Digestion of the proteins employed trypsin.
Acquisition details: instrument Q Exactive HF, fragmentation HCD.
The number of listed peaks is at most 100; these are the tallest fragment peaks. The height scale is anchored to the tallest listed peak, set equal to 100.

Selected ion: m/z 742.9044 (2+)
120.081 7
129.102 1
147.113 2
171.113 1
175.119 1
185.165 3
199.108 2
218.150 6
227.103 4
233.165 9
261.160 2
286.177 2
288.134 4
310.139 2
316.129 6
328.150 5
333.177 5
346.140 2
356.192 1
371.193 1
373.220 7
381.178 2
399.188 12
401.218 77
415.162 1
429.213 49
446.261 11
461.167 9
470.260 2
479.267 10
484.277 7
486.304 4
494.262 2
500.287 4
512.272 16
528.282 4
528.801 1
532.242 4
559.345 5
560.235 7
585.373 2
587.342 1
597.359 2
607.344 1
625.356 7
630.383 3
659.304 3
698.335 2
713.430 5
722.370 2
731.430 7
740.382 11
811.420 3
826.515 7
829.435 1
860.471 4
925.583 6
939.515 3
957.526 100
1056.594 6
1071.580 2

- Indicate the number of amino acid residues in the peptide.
  14 residues.

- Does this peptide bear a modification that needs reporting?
  Yes, the peptide carries cyclisation to pyroglutamate on the N-terminus.

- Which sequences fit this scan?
  (pyro)-QGFIVPETAIIDAK
Posterior probability: 99%

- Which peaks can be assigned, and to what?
    120.081 Imm-F
  129.102 y1-H2O
  147.113 y1
  199.108 internal PE-CO
  218.150 y2
  227.103 internal PE
  233.165 internal FI-CO
  261.160 internal FI
  286.177 internal TAI
  288.134 a3
  310.139 internal PET-H2O
  316.129 b3
  328.150 internal PET
  333.177 y3
  399.188 internal PETA
  401.218 a4
  429.213 b4
  446.261 y4
  470.260 y9-H2O^2
  479.267 y9^2
  500.287 a5
  512.272 internal PETAI
  528.282 b5
  528.801 y10^2
  559.345 y5
  625.356 internal PETAII
  630.383 y6
  731.430 y7
  860.471 y8
  939.515 y9-H2O
  957.526 y9
  1056.594 y10

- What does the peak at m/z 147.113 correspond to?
  The signal at m/z 147.113 corresponds to y1, namely the last residue (K), charge 1+.

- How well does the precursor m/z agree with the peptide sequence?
  m/z calculated: 742.9034. Resulting error: +1.3 ppm.

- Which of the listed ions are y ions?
  y1, y2, y3, y4, y5, y6, y7, y8, y9 and y10.

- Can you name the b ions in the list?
  b3, b4 and b5.